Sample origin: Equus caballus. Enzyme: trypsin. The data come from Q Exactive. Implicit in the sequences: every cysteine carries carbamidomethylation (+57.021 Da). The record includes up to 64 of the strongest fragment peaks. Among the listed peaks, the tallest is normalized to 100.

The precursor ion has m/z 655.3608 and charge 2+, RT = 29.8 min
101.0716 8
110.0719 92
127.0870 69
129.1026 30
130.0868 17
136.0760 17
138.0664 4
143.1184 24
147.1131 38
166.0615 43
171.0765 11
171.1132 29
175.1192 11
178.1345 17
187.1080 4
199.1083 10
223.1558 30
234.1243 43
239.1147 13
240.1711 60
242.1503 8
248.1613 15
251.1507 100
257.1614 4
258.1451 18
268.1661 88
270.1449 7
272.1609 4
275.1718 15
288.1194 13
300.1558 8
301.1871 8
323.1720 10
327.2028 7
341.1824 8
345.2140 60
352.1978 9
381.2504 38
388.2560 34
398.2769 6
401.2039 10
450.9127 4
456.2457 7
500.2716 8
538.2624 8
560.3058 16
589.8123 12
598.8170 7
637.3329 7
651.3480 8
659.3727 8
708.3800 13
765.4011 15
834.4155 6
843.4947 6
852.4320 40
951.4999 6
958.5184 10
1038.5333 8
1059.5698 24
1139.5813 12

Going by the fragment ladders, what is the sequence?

At charge 2+, a precursor m/z of 655.3608 gives a neutral mass of 1308.707 Da.

y series | from C-terminus | start H2O + H+ (19.018):
y1 147.1131: +128.0953 = K
y2 248.1613: +101.0482 = T
y3 345.2140: +97.0527 = P
y5 560.3058: +215.0918 = a gap that could be N + T, or Q + S
y6 659.3727: +99.0669 = V
y8 843.4947: +184.1220 = a gap that could be A + L/I
y9 958.5184: +115.0237 = D
y10 1059.5698: +101.0514 = T
Final y -> MH+: 250.14 = a gap that could be H + L/I

Reading from the N-terminal end, the b series starts at a proton (1.007):
b2 251.1507: +250.1434 = a gap that could be H + L/I
b3 352.1978: +101.0471 = T
b ion 538.2624: +186.0646 = a gap that could be W, or A + D, or E + G
b ion 651.3480: +113.0856 = L/I

Joining the ladders at b 538.2624 and y 843.4947: 71.04 = A

Sequence with mass gaps: (250.1434 Da)TDALV(215.0918 Da)PTK. L = Leu or Ile.

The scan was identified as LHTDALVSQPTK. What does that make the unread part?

Gap 250.1434 -> LH (250.143)
Gap 215.0918 -> SQ (215.091)
Its calculated mass is 1308.704 Da, and the precursor gives 1308.707.

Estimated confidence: high, 99%
Annotation:
imm. Q: 101.0716
imm. H: 110.0719
y1-H2O: 129.1026
y1-NH3: 130.0868
y1: 147.1131
a2: 223.1558
y2: 248.1613
b2: 251.1507
internal TDA: 288.1194
internal DAL: 300.1558
y3-H2O: 327.2028
y3: 345.2140
b3: 352.1978
internal TDAL: 401.2039
y4-NH3: 456.2457
b5: 538.2624
y5: 560.3058
y11-H2O 2+: 589.8123
y11 2+: 598.8170
b6: 651.3480
y6: 659.3727
y8: 843.4947
y9: 958.5184
y10: 1059.5698